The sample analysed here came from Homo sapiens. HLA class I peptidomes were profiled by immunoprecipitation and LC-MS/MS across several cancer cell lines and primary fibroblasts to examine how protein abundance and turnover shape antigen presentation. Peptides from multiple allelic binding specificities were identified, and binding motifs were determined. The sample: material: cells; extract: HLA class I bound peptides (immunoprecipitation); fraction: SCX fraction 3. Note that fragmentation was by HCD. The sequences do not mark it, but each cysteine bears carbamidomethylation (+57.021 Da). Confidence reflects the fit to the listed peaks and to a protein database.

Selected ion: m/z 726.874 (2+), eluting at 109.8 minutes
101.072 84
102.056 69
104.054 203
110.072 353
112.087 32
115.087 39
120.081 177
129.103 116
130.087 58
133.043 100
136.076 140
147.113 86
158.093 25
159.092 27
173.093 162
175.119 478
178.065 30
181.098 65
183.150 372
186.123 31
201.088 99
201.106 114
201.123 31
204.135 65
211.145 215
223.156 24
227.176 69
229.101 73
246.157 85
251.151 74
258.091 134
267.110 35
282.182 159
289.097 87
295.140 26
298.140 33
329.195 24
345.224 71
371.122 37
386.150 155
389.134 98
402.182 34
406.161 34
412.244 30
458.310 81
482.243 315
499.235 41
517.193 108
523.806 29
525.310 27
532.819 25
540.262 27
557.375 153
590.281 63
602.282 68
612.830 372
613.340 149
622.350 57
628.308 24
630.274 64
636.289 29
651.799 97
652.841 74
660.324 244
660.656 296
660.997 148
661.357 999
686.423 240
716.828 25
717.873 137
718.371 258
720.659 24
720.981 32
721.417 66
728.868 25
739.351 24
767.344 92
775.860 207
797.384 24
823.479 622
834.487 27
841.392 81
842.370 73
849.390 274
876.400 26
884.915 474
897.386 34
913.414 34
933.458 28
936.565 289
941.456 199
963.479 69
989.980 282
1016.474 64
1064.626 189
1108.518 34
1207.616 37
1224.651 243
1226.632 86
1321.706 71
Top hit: MPCQLHQ[Deamidated]VIVAR [99%]
Modified residues: deamidation on Q7 | Elemental formula: C62H105N19O17S2 | From protein: Calpain-2 catalytic subunit (CAPN2, P17655) | Residues the ladder does not order: none
Peak labels:
661.357,y11++
823.479,y7
175.119,y1
612.830,y10++
110.072,H immonium
936.565,y8
718.371,precursor-NH3++
1224.651,y10
686.423,y6
104.054,M immonium
1064.626,y9
386.150,PCQ internal
557.375,y5
717.873,precursor-H2O++
258.091,PC internal
201.106,a2
517.193,b4
133.043,C(cam) immonium
389.134,b3
767.344,b6
289.097,CQ internal
246.157,y2
101.072,Q immonium
458.310,y4
251.151,LH internal
652.841,y11-NH3++
229.101,b2
1321.706,y11
345.224,y3
602.282,a5
630.274,b5
499.235,PCQL internal
371.122,b3-H2O
267.110,HQ[Deamidated] internal
402.182,CQL internal
1108.518,b9
112.087,R-NH3 immonium
412.244,y7++
532.819,y9++
158.093,y1-NH3
223.156,LH-CO internal